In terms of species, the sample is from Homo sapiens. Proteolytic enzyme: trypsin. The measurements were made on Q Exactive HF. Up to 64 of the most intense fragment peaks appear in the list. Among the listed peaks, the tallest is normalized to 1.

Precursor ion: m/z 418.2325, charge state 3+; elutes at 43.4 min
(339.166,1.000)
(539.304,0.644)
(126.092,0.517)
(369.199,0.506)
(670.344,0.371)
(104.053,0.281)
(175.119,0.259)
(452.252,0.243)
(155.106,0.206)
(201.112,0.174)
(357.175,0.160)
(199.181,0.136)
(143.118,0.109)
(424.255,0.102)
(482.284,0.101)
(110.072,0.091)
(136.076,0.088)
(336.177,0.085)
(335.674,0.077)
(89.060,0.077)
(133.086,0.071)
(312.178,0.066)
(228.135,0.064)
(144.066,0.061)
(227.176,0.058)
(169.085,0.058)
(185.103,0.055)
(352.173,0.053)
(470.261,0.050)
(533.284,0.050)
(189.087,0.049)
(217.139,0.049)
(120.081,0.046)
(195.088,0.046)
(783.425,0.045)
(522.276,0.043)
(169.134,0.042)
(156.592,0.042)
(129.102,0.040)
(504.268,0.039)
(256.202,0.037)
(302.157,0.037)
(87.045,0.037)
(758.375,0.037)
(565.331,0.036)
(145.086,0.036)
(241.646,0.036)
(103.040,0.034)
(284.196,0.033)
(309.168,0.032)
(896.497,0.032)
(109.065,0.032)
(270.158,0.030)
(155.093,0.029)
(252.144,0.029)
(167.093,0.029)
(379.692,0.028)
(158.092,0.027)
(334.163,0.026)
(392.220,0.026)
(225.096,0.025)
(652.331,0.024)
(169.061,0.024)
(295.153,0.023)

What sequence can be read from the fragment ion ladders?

The precursor, m/z 418.2325 with charge state 3+, has neutral mass 1251.676 Da.

We read the y series from the C-terminus, starting from water plus a proton (19.018):
y1 175.119: +156.101 = R
y2 312.178: +137.059 = H
y3 369.199: +57.021 = G
y4 482.284: +113.085 = L/I
y5 539.304: +57.020 = G
y6 670.344: +131.040 = M
y7 783.425: +113.081 = L/I
From the last y ion to the intact peptide (MH+): 469.26 = a gap that this step does not resolve

With a proton (1.007) as the starting point, the b ladder from the N-terminus reads:
b(n) 357.175: +356.168 = a gap that this step does not resolve
b(n) 470.261: +113.086 = L/I

The steps fix [356.168]LLMGLGHR, where a mass stands for residues that they leave open. L is written for L/I.

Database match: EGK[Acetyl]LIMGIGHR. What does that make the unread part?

356.168 Da is EGK[Acetyl], whose residues add up to 356.170.
Whole peptide: calculated 1251.676 Da, measured 1251.676.

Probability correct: 99%
Assignments: 104.053 = immonium M, 110.072 = immonium H, 126.092 = immonium K(ac)-NH3, 143.118 = immonium K(ac), 156.592 = y2++, 158.092 = y1-NH3, 167.093 = internal GH-CO, 169.061 = b2-H2O, 175.119 = y1, 185.103 = y3++, 195.088 = internal GH, 199.181 = internal LI-CO, 227.176 = internal LI, 228.135 = internal GK[Acetyl], 241.646 = y4++, 256.202 = internal K[Acetyl]L-CO, 270.158 = y5++, 284.196 = internal K[Acetyl]L, 295.153 = y2-NH3, 312.178 = y2, 335.674 = y6++, 339.166 = b3-H2O, 352.173 = y3-NH3, 357.175 = b3, 369.199 = y3, 392.220 = y7++, 452.252 = b4-H2O, 470.261 = b4, 482.284 = y4, 522.276 = y5-NH3, 539.304 = y5, 565.331 = b5-H2O, 670.344 = y6, 783.425 = y7